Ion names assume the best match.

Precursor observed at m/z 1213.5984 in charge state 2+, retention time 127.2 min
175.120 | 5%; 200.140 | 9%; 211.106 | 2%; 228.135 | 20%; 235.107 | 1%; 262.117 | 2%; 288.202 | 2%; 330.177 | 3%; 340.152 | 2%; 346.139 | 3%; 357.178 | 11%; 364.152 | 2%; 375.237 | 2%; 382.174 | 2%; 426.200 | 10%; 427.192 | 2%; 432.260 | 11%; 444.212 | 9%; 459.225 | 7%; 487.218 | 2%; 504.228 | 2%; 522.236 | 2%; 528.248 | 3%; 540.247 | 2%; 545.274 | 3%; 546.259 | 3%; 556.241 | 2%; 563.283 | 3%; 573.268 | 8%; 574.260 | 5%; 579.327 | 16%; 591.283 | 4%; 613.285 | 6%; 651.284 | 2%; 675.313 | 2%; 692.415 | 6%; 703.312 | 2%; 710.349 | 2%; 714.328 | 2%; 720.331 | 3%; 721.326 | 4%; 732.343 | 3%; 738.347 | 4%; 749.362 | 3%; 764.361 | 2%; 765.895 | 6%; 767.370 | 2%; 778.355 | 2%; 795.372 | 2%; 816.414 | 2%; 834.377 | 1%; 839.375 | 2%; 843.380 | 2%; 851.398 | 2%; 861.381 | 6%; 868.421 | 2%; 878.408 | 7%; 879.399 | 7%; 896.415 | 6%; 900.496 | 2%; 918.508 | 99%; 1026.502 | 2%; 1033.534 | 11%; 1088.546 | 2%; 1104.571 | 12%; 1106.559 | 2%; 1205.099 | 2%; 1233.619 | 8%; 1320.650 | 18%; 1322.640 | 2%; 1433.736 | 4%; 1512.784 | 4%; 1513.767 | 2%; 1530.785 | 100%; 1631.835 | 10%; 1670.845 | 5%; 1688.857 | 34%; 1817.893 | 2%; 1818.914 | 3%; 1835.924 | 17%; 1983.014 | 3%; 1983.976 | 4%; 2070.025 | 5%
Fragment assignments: {"1530.785": "y14", "918.508": "y8", "1688.857": "y16", "228.135": "b2", "1320.650": "y12", "1835.924": "y17", "579.327": "y5", "1104.571": "y10", "1033.534": "y9", "432.260": "y4", "357.178": "b3", "1631.835": "y15", "426.200": "b4-H2O", "200.140": "a2", "444.212": "b4", "573.268": "b5-H2O", "1233.619": "y11", "878.408": "b8-H2O", "879.399": "b8-NH3", "613.285": "internal PLSEAD", "692.415": "y6", "765.895": "y14++", "896.415": "b8", "1670.845": "y16-H2O", "574.260": "b5-NH3", "2070.025": "y19", "175.120": "y1", "591.283": "b5", "738.347": "b6", "1433.736": "y13", "721.326": "b6-NH3", "1512.784": "y14-H2O", "1983.014": "y18", "720.331": "b6-H2O", "1818.914": "y17-NH3", "346.139": "internal ESF-H2O", "563.283": "a5", "1513.767": "y14-NH3", "1205.099": "precursor-NH3++", "778.355": "b7-NH3", "288.202": "y2", "1817.893": "y17-H2O", "1322.640": "b12", "364.152": "internal ESF", "816.414": "y15++", "868.421": "a8", "795.372": "b7", "340.152": "b3-NH3", "211.106": "b2-NH3", "382.174": "internal SFF", "1106.559": "b10", "710.349": "a6", "900.496": "y8-H2O", "1088.546": "b10-H2O", "1026.502": "y19-H2O++", "375.237": "y3", "235.107": "internal SF"}
What it could be:
  NLESFFGTPLSEADPEIFGSIR 99%
Modified residues: none; Chemical formula: C110H164N26O36; Theoretical neutral mass: 2425.1802 Da; Precursor mass error: +0.9 ppm; Matched intensity: 89%; Backbone bonds with an ion: 19 of 21; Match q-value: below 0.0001; Residues whose order the peaks leave open: N1-L2, P15-E16

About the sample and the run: Digestion of the proteins employed trypsin. The instrument used was Q Exactive.